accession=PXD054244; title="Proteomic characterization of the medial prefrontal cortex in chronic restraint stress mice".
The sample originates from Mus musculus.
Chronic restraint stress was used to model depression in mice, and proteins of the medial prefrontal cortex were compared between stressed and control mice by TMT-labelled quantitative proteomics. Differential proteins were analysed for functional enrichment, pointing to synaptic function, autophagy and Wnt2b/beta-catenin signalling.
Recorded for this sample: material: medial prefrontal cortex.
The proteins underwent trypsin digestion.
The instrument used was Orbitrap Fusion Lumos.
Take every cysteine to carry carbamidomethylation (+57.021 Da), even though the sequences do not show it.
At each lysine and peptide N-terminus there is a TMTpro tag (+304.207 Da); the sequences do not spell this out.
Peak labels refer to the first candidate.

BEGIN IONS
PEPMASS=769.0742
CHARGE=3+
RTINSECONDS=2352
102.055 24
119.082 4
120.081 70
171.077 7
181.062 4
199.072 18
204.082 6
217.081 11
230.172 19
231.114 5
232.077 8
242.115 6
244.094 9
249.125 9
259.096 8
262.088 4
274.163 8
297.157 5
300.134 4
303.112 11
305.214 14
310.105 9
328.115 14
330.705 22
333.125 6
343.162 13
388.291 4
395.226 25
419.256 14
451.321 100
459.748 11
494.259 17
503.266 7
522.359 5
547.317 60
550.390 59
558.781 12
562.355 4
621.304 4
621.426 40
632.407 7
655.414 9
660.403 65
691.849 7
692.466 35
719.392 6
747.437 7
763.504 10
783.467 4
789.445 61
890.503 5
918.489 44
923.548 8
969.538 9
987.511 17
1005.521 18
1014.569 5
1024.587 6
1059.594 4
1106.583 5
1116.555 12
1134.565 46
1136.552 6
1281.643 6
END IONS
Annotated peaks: {"102.055": "imm. E", "120.081": "imm. F", "199.072": "ES-H2O internal", "204.082": "CA-CO internal", "217.081": "ES internal", "231.114": "FT-H2O internal", "232.077": "CA internal", "249.125": "FT internal", "259.096": "EE internal", "262.088": "TC internal", "303.112": "CAA internal", "305.214": "whole tag", "333.125": "TCA internal", "419.256": "b1", "451.321": "y1", "547.317": "b2", "550.390": "y2", "621.426": "y3", "632.407": "a3", "660.403": "b3", "692.466": "y4", "763.504": "y5", "789.445": "b4", "918.489": "b5", "987.511": "b6-H2O", "1005.521": "b6", "1024.587": "y7", "1116.555": "b7-H2O", "1134.565": "b7", "1281.643": "b8"}
Candidates, best first:
- NQLEESEFTCAAAVK	0.99
Monoisotopic mass: 2304.1917 Da; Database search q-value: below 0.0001; Observed mass: 2304.201 Da